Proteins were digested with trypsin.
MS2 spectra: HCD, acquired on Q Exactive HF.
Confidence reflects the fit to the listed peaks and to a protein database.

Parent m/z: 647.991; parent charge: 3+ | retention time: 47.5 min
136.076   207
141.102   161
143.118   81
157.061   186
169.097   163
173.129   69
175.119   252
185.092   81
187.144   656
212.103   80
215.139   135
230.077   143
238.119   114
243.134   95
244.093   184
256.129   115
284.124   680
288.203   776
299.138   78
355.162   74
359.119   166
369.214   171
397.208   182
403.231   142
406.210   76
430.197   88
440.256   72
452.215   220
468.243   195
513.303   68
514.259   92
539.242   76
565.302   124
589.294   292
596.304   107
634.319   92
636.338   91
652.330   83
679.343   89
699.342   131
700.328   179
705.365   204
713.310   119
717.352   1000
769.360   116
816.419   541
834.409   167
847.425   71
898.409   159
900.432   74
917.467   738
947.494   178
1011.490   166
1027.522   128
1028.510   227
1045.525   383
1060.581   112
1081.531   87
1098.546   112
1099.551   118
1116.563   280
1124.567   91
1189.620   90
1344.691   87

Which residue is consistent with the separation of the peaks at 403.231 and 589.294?
The peaks are 186.063 apart, matching glutamate (E) with carbamidomethylation with residue mass 186.064.

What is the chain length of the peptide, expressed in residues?
18 amino acid residues.

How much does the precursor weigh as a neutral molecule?
The neutral mass is 1940.951 Da, from (m/z − 1.00728) × 3.

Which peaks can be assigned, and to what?
mz,ion
175.119,y1
288.203,y2
403.231,y3
589.294,y4
717.352,y5
816.419,y6
917.467,y7
1045.525,y8
1116.563,y9
430.197,b5
713.310,b8
699.342,y5-H2O
700.328,y5-NH3
1027.522,y8-H2O
1028.510,y8-NH3
514.259,y8-H2O 2+
1098.546,y9-H2O
157.061,b2-H2O
244.093,b3-H2O
141.102,PA-CO internal
169.097,PA internal
185.092,SP internal
238.119,SPA-H2O internal
256.129,SPA internal
284.124,PAD internal
355.162,APAD internal
397.208,PADI internal
452.215,PAPAD internal
468.243,PADIA internal
565.302,PAPADI internal
596.304,PADIAQ internal
1099.551,y9-H2O isotope

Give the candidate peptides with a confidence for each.
  SSSPAPADIAQTVQE[+57.0215]DLR (confidence 0.85)

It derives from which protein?
Ras GTPase-activating protein-binding protein 1 (G3BP1, Q13283), residues 230 to 247.